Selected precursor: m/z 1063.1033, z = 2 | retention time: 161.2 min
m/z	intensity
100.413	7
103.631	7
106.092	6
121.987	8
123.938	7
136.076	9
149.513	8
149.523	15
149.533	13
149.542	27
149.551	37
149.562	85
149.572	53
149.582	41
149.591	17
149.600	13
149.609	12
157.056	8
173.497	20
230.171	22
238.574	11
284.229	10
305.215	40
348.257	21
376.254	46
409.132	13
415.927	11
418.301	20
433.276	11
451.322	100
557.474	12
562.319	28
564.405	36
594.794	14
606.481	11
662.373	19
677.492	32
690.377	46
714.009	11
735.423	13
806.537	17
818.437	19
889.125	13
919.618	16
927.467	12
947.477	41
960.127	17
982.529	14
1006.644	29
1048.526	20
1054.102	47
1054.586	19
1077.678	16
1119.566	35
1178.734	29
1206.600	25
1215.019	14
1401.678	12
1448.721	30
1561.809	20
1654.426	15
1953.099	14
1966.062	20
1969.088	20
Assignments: intact tag at 305.215, a1+ at 348.257, b1+ at 376.254, b2+ at 433.276, y1+ at 451.322, b3+ at 562.319, y2+ at 564.405, y3+ at 677.492, b4+ at 690.377, y4+ at 806.537, b5+ at 818.437, y5+ at 919.618, b6+ at 947.477, y6+ at 1006.644, b7+ at 1048.526, precursor-H2O++ at 1054.102, precursor-NH3++ at 1054.586, y7+ at 1077.678, b8+ at 1119.566, y8+ at 1178.734, b9+ at 1206.600, b11+ at 1448.721, b12+ at 1561.809
Proposed peptide: [TMTpro]-AGEQQETASLELLK[TMTpro], 99%
Modifications: a TMTpro tag on the N-terminus and a TMTpro tag on K14
Molecular formula: C80[13C]14H159N19[15N]4O31
Monoisotopic mass: 2124.1923 Da
Explained intensity: 50%
Cleavages seen: 13 of 13
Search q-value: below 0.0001
Protein match: Nuclear mitotic apparatus protein 1 (Numa1, E9Q7G0)
Precursor neutral mass: 2124.192 Da
Residues the ladder does not order: none

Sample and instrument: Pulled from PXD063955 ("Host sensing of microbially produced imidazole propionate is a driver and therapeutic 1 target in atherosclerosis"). In terms of species, the sample is from Mus musculus. The digest was prepared with trypsin. The measurements used Orbitrap Fusion as the mass spectrometer and HCD for fragmentation.